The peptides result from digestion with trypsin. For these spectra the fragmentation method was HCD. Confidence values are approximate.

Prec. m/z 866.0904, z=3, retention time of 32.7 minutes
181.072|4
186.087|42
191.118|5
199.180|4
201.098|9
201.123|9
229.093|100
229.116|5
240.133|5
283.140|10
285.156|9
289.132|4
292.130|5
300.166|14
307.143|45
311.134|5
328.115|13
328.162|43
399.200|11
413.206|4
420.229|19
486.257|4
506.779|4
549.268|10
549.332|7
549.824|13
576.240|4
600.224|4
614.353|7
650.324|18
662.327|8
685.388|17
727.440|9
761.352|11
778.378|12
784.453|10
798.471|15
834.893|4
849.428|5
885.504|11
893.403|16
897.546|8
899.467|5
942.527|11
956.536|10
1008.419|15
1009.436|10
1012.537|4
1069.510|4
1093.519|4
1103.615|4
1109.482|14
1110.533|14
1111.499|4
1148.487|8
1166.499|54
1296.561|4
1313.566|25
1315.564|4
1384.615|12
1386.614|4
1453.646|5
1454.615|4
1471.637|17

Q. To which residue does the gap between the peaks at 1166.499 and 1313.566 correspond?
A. A gap of 147.067 fits phenylalanine (F), residue mass 147.068.

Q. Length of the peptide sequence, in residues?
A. 23 residues long.

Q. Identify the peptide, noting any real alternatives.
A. (carb)-GQVAKKEDLISAFGTDDQTEIC(cam)K (prob. 99%)

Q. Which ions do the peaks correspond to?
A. 307.143 [y2]; 420.229 [y3]; 549.268 [y4]; 650.324 [y5]; 778.378 [y6]; 893.403 [y7]; 1008.419 [y8]; 1109.482 [y9]; 1166.499 [y10]; 1313.566 [y11]; 1384.615 [y12]; 1471.637 [y13]; 229.093 [b2]; 328.162 [b3]; 399.200 [b4]; 899.467 [b8]; 1012.537 [b9]; 506.779 [b9^2]; 289.132 [y2-H2O]; 761.352 [y6-NH3]; 1148.487 [y10-H2O]; 1453.646 [y13-H2O]; 1454.615 [y13-NH3]; 311.134 [b3-NH3]; 201.098 [a2]; 300.166 [a3]; 201.123 [internal-IS]; 486.257 [internal-KEDL]